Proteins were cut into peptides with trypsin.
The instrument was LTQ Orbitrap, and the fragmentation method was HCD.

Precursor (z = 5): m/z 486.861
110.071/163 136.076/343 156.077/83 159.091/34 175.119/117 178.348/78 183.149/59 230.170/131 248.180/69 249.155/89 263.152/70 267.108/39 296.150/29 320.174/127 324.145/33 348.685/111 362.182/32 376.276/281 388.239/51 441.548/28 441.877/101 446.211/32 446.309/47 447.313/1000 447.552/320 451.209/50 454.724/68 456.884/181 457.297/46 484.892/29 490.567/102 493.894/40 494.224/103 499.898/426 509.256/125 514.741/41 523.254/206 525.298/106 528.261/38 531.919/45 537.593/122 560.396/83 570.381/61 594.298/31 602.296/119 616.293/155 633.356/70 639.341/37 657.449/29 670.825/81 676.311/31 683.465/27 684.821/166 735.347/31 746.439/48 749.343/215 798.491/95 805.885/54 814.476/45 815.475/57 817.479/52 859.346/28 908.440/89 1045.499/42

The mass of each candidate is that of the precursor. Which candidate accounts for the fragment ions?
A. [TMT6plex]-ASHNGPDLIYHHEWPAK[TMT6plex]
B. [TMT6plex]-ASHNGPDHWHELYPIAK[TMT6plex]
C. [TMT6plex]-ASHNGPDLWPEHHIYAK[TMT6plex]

[TMT6plex]-ASHNGPDHWHELYPIAK[TMT6plex], candidate B. Match counts for b and y ions: 10 for A, 21 for B and 10 for C.

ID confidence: 99%
Peak labels: 110.071 = imm. H, 136.076 = imm. Y, 159.091 = imm. W, 230.170 = intact tag, 263.152 = b3^2, 267.108 = internal HE, 296.150 = internal HW-CO, 320.174 = b4^2, 324.145 = internal HW, 348.685 = b5^2, 376.276 = y1, 388.239 = b2, 446.211 = b7-NH3^2, 447.313 = y2, 454.724 = b7^2, 456.884 = b10^3, 499.898 = b11^3, 514.741 = b8-NH3^2, 523.254 = b8^2, 525.298 = b3, 537.593 = b12^3, 560.396 = y3, 616.293 = b9^2, 639.341 = b4, 657.449 = y4, 676.311 = b10-NH3^2, 684.821 = b10^2, 749.343 = b11^2, 805.885 = b12^2, 908.440 = b7, 1045.499 = b8